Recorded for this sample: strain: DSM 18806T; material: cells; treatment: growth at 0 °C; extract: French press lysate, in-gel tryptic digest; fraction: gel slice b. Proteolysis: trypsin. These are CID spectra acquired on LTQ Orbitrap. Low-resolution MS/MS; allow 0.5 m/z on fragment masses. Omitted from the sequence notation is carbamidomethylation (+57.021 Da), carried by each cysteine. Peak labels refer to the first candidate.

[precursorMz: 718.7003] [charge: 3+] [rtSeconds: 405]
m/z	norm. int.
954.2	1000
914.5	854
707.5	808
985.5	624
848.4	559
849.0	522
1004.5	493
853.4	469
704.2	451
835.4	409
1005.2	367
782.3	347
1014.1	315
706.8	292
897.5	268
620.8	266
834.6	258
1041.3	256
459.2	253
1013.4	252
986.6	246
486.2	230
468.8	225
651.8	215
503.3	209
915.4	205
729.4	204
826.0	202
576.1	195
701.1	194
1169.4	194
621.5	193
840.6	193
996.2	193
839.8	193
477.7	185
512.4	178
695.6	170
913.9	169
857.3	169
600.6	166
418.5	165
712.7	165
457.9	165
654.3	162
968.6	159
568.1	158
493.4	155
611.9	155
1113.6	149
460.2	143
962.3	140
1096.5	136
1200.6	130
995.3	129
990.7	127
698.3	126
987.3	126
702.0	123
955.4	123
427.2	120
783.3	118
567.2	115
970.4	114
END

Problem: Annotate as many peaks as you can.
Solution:
* 459.2 = y4
* 729.4 = y6 +NR
* 857.3 = y7 +Q
* 914.5 = y8 +G
* 985.5 = y9 +A
* 493.4 = y9^2
* 1113.6 = y10 +Q
* 1200.6 = y11 +S
* 651.8 = y12^2 +T
* 486.2 = b4
* 654.3 = b6 +PA
* 782.3 = b7 +Q
* 853.4 = b8 +A
* 427.2 = b8^2
* 477.7 = b9^2 +T
* 620.8 = b12^2 +SQA
* 848.4 = b16^2
* 954.2 = b18^2 +PN
* 1004.5 = b19^2 +T
* 512.4 = b10-H2O^2
* 611.9 = b12-H2O^2
* 835.4 = y16^2 or b8-H2O
* 783.3 = b7 isotope
* 915.4 = y8 isotope
* 986.6 = y9 isotope

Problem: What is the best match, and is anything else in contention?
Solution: NTNRPAQATSQAGQNRPNTK (99%)

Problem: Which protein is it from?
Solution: Translation initiation factor IF-2 (infB, A0A2T5IKA0), residues 128 to 147.

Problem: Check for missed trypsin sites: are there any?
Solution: It has none.